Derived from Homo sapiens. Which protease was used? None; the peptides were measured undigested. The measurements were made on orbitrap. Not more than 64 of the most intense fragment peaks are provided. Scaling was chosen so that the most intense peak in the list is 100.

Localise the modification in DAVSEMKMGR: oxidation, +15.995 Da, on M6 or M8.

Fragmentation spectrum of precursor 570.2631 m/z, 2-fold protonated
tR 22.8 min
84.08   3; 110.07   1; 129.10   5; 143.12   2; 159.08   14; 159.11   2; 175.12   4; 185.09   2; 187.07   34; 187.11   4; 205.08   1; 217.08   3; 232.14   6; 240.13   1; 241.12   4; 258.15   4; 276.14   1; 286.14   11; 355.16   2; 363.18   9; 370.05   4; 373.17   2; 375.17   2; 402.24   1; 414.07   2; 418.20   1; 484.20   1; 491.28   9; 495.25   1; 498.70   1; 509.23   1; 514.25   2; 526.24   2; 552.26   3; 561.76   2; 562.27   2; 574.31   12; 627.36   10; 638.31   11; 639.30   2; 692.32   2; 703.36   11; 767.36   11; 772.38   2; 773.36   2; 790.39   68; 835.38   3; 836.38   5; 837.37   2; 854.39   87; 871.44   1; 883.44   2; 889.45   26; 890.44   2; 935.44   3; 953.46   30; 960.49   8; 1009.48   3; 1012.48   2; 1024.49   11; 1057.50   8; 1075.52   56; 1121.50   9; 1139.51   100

The site is M6, that is, DAVSEM(ox)KMGR. The assignment to M6 agrees with y(3) at 363.18 and y(4) at 491.28, while the assignment to M8 does not.

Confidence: very high
Fragment matches:
immonium K-NH3	84.08
a(2)	159.08
int(VS-CO)	159.11
y(1)	175.12
b(2)	187.07
int(VS)	187.11
int(SE)	217.08
y(2)	232.14
a(3)	258.15
int(M(ox)K)	276.14
b(3)	286.14
b(4)-H2O	355.16
y(3)	363.18
b(4)	373.17
y(6)-H2O++	375.17
y(4)	491.28
prec-NH3++	561.76
y(5)-CH4SO	574.31
y(5)	638.31
y(6)-CH4SO	703.36
y(6)	767.36
y(7)-CH4SO	790.39
y(7)-H2O	836.38
y(7)-NH3	837.37
y(7)	854.39
y(8)-CH4SO	889.45
y(8)	953.46
y(9)-CH4SO	960.49
y(9)	1024.49
prec	1139.51